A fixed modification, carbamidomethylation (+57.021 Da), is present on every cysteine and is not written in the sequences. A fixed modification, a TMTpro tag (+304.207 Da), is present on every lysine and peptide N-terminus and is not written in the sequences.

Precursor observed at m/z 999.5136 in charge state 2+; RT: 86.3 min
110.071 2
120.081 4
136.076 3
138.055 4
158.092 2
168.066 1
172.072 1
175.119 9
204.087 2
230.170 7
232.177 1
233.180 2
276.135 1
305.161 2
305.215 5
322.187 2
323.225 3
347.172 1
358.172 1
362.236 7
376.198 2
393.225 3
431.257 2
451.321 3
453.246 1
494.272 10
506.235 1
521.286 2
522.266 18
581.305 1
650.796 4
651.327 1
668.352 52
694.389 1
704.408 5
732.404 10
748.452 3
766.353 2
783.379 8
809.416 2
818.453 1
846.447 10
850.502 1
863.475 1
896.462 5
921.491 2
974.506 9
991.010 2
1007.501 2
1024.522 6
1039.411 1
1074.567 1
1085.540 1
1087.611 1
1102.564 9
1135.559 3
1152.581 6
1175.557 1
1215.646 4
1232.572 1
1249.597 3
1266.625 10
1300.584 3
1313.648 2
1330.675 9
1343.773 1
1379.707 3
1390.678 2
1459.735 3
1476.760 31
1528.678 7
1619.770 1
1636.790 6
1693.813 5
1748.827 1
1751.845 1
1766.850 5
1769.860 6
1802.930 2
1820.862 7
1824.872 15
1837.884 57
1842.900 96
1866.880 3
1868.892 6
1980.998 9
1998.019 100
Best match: GCPLNQQIDFQAFR
Certainty: very strong
Mods: only the fixed ones
Elemental formula: C82[13C]7H137N23[15N]2O25S
Intensity explained: 57%
Cleavages seen: 13 of 13
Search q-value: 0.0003
Species: Rattus norvegicus
Order not shown by the fragments: none
What each peak is: 175.119 y1; 322.187 y2; 393.225 y3; 521.286 y4; 668.352 y5; 783.379 y6; 896.462 y7; 1024.522 y8; 1152.581 y9; 1266.625 y10; 1379.707 y11; 1476.760 y12; 1636.790 y13; 362.236 b1; 522.266 b2; 732.404 b4; 846.447 b5; 974.506 b6; 1102.564 b7; 1215.646 b8; 1330.675 b9; 158.092 y1-NH3; 305.161 y2-NH3; 376.198 y3-NH3; 651.327 y5-NH3; 766.353 y6-NH3; 1007.501 y8-NH3; 1135.559 y9-NH3; 1249.597 y10-NH3; 1619.770 y13-NH3; 1085.540 b7-NH3; 1313.648 b9-NH3; 1459.735 b10-H2O; 494.272 a2; 704.408 a4; 818.453 a5; 1074.567 a7; 1998.019 prec; 347.172 int. FQA; 453.246 int. PLNQ; 581.305 int. PLNQQ; 694.389 int. PLNQQI; 120.081 Imm-F; 305.215 intact tag

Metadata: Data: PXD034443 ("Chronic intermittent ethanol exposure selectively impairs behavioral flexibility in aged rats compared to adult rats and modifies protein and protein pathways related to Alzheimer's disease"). Sample species: Rattus norvegicus. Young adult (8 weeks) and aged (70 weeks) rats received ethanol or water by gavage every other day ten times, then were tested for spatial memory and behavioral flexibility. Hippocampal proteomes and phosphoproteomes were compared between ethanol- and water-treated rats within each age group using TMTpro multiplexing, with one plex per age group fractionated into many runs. Sample conditions: material: hippocampus; time: young adult (8 weeks old at start); tmt mix: ethanol gavage and water gavage rats; fraction: 4. Peptides were generated by digestion with trypsin. Analysis was carried out on Q Exactive HF.